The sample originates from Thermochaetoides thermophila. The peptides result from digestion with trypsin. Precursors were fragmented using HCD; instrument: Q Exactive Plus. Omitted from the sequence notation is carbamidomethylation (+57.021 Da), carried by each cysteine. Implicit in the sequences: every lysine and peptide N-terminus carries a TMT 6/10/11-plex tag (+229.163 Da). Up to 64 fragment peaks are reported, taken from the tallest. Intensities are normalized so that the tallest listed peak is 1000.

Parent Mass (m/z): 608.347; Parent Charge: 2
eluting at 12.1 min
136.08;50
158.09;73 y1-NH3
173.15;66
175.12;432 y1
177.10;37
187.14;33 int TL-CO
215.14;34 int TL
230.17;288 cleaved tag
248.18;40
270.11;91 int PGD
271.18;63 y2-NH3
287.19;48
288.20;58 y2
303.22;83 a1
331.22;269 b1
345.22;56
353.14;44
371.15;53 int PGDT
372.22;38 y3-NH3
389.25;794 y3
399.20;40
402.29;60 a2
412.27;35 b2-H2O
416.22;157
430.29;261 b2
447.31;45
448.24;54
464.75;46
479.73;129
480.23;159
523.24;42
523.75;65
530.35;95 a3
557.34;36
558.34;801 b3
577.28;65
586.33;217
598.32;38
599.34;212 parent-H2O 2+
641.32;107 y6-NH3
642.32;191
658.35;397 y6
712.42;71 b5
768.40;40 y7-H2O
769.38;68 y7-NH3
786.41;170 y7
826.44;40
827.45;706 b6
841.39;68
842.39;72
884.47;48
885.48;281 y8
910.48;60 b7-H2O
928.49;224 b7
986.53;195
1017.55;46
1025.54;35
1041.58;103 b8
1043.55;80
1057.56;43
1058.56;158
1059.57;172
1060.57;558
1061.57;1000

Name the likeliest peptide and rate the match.
TVQPGDTLR (0.99)

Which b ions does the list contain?
b1, b2, b3, b5, b6, b7 and b8.

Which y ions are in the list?
y1, y2, y3, y6, y7 and y8.